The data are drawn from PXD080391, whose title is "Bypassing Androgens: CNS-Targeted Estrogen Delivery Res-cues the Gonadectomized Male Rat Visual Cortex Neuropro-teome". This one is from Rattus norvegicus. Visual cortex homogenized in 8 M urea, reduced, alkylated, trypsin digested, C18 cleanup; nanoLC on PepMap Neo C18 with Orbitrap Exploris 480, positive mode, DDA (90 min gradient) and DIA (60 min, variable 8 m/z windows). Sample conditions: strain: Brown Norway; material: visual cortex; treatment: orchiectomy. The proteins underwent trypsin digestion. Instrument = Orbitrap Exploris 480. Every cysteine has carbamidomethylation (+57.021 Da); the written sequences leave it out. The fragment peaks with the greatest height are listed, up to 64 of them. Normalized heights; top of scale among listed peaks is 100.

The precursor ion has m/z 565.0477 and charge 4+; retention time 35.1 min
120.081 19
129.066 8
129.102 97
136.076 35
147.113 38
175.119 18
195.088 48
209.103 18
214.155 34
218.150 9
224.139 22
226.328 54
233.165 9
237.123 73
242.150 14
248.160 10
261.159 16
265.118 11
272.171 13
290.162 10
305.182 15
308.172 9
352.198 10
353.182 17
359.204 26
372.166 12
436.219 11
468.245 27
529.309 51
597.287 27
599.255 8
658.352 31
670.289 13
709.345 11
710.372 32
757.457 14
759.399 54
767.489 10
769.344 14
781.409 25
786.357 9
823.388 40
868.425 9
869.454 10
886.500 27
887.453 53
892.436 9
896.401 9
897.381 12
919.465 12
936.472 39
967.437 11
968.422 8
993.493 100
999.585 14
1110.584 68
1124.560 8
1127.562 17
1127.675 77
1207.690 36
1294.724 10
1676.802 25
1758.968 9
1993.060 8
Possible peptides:
1. TYFSHIDVSPGSAQVKAHGKK (90%)
Error: -1.5 ppm
Explained intensity: 22%
Bond coverage: 6 of 20
Measured neutral mass: 2256.162 Da
Labelled peaks: 147.113 is y1 +K; 767.489 is y7; 1207.690 is y12; 1294.724 is y13 +S; 1758.968 is y17; 1993.060 is y19 +FS; 265.118 is b2 +TY; 129.102 is y1-H2O; 237.123 is a2; 120.081 is Imm-F; 136.076 is Imm-Y
Probable second peptide in the scan: QGTFHSQQALEYGTK [z=3] - 248.160 is y2; 305.182 is y3; 468.245 is y4; 597.287 is y5; 710.372 is y6; 781.409 is y7; 786.357 is b7; 1124.560 is y10